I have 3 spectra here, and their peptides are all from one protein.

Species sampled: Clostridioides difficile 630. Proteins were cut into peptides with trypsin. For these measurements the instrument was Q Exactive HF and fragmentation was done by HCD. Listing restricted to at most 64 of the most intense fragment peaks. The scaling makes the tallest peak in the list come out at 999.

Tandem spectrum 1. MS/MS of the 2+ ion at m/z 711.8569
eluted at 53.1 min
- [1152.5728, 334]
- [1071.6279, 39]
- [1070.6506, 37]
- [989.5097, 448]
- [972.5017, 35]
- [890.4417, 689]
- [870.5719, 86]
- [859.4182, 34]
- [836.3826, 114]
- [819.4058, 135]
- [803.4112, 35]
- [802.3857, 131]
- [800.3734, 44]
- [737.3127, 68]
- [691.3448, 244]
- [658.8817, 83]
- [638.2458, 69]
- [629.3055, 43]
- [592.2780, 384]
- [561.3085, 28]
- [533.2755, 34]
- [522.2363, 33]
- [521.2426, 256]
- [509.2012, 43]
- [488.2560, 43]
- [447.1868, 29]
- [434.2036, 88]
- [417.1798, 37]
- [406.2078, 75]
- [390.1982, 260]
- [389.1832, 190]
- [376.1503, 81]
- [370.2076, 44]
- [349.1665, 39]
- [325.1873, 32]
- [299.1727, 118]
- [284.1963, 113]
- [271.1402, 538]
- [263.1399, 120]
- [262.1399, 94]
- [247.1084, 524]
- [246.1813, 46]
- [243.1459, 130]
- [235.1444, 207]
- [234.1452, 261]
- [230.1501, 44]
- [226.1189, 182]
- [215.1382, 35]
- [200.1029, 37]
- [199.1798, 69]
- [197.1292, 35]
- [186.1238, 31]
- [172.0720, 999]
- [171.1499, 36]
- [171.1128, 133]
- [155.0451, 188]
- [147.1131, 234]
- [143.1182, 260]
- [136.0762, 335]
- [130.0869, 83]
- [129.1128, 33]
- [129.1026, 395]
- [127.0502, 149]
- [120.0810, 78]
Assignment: GNVYVAQVAMGADK
Match probability: 0.99
Annotated peaks:
129.1026: y1-H2O
130.0869: y1-NH3
136.0762: imm. Y
143.1182: int. VA-CO
147.1131: y1
155.0451: b2-NH3
171.1128: int. VA
172.0720: b2
200.1029: int. AQ
235.1444: int. VY-CO
243.1459: a3
262.1399: y2
263.1399: int. VY
271.1402: b3
299.1727: int. VAQ
370.2076: int. AQVA
390.1982: y4
406.2078: a4
417.1798: b4-NH3
434.2036: b4
521.2426: y5
533.2755: b5
592.2780: y6
691.3448: y7
819.4058: y8
890.4417: y9
989.5097: y10
1152.5728: y11

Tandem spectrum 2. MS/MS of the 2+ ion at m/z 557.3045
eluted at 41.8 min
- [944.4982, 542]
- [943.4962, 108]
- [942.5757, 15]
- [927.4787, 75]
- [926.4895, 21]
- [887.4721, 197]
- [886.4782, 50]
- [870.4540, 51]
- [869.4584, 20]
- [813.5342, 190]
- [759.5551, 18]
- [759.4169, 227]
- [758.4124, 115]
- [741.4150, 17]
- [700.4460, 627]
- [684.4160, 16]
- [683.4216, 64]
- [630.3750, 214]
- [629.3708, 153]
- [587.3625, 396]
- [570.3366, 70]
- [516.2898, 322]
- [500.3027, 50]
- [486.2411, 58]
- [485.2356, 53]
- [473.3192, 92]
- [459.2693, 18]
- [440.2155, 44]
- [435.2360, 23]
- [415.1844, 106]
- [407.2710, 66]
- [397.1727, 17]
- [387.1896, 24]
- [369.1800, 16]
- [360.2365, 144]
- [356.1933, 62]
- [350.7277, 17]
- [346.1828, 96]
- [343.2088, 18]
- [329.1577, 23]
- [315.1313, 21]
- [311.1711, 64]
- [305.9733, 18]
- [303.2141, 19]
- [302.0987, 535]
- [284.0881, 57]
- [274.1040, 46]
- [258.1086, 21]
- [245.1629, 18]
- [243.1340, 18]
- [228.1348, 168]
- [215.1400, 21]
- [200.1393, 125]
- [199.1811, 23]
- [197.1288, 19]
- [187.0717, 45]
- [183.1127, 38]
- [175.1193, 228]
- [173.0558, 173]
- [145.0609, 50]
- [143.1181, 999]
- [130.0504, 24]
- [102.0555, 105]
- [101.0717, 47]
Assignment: (+57.02)-LGQEIGLGNR
Match probability: 0.90
Annotated peaks:
101.0717: imm. Q
102.0555: imm. E
143.1181: a1
175.1193: y1
200.1393: a2
228.1348: b2
315.1313: int. GQE
329.1577: y3-NH3
346.1828: y3
356.1933: b3
459.2693: y4
485.2356: b4
516.2898: y5
629.3708: y6
758.4124: y7
886.4782: y8
943.4962: y9

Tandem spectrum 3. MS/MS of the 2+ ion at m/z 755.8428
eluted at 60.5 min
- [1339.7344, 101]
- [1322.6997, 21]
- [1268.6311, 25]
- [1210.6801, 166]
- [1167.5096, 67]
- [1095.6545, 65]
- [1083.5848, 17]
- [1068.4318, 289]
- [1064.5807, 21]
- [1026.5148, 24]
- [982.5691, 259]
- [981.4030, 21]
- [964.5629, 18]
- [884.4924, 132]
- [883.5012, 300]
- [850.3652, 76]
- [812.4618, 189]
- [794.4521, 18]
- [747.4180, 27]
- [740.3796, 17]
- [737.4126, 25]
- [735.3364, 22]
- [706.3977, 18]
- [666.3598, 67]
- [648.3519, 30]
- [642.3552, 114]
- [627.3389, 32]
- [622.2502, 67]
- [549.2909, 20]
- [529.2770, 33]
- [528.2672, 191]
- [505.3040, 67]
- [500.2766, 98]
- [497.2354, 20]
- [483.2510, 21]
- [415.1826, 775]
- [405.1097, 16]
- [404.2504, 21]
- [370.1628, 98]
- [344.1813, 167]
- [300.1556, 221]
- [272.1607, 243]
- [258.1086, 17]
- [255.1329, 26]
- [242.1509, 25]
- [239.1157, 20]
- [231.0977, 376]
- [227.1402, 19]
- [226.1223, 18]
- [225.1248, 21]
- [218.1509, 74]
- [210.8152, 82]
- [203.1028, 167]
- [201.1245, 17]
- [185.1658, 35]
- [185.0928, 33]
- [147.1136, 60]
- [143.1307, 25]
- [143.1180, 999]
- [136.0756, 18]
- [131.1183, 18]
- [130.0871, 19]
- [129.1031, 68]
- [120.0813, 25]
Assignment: TELVSMDIC(+57.02)EDAK
Match probability: 0.99
Annotated peaks:
129.1031: y1-H2O
130.0871: y1-NH3
147.1136: y1
201.1245: y2-NH3
203.1028: a2
218.1509: y2
231.0977: b2
344.1813: b3
405.1097: int. C(+57.02)ED
622.2502: y5
735.3364: y6
850.3652: y7
981.4030: y8
1068.4318: y9
1167.5096: y10

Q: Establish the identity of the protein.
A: Pyruvate:ferredoxin oxidoreductase (pfo, Q183B6).

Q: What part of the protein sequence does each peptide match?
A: LGQEIGLGNR (547-556), TELVSMDICEDAK (898-910), GNVYVAQVAMGADK (1044-1057).

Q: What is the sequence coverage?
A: 37 of its 1179 residues (3%).